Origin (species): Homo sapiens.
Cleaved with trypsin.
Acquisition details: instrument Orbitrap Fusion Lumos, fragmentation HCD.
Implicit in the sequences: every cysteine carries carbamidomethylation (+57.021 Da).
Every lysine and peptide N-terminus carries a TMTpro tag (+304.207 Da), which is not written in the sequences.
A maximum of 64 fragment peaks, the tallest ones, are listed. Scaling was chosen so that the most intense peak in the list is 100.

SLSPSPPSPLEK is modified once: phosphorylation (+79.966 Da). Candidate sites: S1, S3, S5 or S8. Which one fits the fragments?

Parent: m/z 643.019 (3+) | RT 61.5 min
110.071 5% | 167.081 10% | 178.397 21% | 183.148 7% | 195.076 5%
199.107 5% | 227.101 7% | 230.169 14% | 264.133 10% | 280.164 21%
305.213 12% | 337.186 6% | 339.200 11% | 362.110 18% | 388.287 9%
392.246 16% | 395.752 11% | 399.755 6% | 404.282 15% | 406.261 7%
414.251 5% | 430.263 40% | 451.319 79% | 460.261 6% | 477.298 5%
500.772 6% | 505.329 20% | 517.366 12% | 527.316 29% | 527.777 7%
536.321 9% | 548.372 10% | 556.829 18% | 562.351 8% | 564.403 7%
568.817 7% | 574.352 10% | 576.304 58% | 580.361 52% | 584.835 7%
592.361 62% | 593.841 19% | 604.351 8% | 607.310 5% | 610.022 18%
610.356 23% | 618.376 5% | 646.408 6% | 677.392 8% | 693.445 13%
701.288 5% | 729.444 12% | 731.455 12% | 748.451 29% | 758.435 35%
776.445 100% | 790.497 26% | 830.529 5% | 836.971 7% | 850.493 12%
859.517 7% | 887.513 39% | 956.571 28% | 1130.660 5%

The position is S8, as in SLSPSPPS(+79.97)PLEK. What is seen for y_6^2 at 527.777, y_7^2 at 576.304 and b_5 at 776.445 fits S8 and does not fit S5. Take y_7^2 at 576.304, b_3 at 592.361 and b_5 at 776.445: this evidence fits S8 and not S3. A modification at S8 accounts for y_7^2 at 576.304, b_3 at 592.361 and b_5 at 776.445, whereas one at S1 does not.

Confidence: 0.99
Marked peaks:
776.445 → b_5
451.319 → y_1
592.361 → b_3
576.304 → y_7^2
580.361 → y_2
430.263 → y_5-H3PO4^2
758.435 → b_5-H2O
748.451 → a_5
527.316 → y_7-H3PO4^2
956.571 → y_6-H3PO4
790.497 → y_4
610.356 → precursor-H3PO4^3
505.329 → b_2
362.110 → int PPS(+79.97)
392.246 → b_1
693.445 → y_3
305.213 → cleaved tag
395.752 → y_4^2
574.352 → b_3-H2O
562.351 → y_2-H2O
527.777 → y_6^2
859.517 → y_5-H3PO4
701.288 → int PPS(+79.97)PLE